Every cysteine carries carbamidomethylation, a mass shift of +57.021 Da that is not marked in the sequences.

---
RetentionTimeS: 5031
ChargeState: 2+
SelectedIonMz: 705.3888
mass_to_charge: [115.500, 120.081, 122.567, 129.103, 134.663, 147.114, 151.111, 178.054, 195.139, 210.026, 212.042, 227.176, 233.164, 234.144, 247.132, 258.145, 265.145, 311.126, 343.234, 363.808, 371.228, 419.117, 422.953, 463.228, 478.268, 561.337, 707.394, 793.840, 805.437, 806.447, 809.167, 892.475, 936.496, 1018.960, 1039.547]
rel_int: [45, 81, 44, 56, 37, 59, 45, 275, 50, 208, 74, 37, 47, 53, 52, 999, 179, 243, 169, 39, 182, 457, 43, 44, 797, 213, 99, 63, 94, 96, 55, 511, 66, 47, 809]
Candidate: SGLIFSVEVPFSK, probability 0.99
Elemental formula: C67H104N14O19; Theoretical neutral mass: 1408.7602 Da; Share of listed intensity explained: 62%; Organism: Homo sapiens
Peak annotations: 120.08 -> imm. F; 129.10 -> y1-18; 147.11 -> y1; 227.18 -> internal-LI; 234.14 -> y2; 258.15 -> b3; 343.23 -> a4; 371.23 -> b4; 478.27 -> y4; 805.44 -> y7; 806.45 -> y7 13C; 892.48 -> y8; 1039.55 -> y9

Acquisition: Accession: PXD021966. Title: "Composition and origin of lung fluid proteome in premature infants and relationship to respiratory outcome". The sample derives from Homo sapiens. Global proteomics of tracheal aspirate and plasma from intubated extremely premature infants with lung injury, to find the composition and origin of lung fluid proteins and candidate biomarkers of later respiratory outcome. This deposit contains tracheal aspirate and plasma runs from different infants. Experimental condition: material: tracheal aspirate; clinical group: intubated premature infant with lung injury. Digested with trypsin. Fragmentation by HCD; spectra measured on Q Exactive.